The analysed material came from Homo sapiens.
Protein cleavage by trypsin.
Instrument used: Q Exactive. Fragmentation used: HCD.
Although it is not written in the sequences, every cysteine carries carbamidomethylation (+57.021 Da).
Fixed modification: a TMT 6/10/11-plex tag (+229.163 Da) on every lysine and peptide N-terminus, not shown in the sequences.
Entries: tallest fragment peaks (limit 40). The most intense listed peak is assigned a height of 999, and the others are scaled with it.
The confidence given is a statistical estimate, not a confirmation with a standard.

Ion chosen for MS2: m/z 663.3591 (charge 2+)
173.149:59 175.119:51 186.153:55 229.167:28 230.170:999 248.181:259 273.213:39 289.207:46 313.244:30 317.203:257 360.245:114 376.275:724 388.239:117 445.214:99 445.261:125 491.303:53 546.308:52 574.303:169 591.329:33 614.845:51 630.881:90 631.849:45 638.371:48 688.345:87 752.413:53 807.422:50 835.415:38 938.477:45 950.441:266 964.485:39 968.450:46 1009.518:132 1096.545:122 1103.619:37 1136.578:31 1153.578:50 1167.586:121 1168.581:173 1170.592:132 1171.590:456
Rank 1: SAGENFDK 0.99
Modifications: only the fixed ones
Molecular formula: C52[13C]8H94N12[15N]2O19
Theoretical neutral mass: 1324.7029 Da
Precursor error: +0.6 ppm
Backbone bonds with an ion: 7 of 7
Ion assignments:
230.170	tag ion
289.207	a1
317.203	b1
360.245	a2
376.275	y1
388.239	b2
445.261	b3
491.303	y2
546.308	a4
574.303	b4
638.371	y3
688.345	b5
752.413	y4
807.422	a6
835.415	b6
938.477	y6
950.441	b7
1009.518	y7